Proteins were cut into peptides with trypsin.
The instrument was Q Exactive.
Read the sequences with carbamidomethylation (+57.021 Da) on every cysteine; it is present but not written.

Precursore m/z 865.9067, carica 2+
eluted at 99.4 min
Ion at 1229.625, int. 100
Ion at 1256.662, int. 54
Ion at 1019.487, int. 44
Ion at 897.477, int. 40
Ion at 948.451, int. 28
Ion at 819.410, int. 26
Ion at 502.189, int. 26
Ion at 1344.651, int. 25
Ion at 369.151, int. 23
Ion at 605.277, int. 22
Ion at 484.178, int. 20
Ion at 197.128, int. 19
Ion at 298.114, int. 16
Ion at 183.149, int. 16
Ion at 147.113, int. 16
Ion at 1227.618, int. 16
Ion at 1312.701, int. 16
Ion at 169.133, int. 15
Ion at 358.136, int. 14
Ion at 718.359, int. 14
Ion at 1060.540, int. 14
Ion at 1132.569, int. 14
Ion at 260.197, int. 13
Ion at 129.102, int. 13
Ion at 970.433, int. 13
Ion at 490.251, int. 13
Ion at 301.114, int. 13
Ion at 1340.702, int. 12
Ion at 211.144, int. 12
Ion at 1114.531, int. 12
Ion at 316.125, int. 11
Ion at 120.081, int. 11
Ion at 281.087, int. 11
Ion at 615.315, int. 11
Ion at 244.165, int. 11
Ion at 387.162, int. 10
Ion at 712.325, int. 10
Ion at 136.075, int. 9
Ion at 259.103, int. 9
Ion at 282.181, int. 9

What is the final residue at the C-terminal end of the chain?
Lysine, symbol K.

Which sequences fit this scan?
SGGGGADPLAETIDDDLK - confident

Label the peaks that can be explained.
129.102 y1-H2O
147.113 y1
183.149 internal PL-CO
211.144 internal PL
259.103 b4
260.197 y2
282.181 internal PLA
298.114 b5-H2O
301.114 internal GGAD
316.125 b5
369.151 b6-H2O
387.162 b6
484.178 b7-H2O
490.251 y4
502.189 b7
605.277 y5
615.315 y11^2+
712.325 b9
718.359 y6
819.410 y7
948.451 y8
1019.487 y9
1132.569 y10
1229.625 y11
1344.651 y12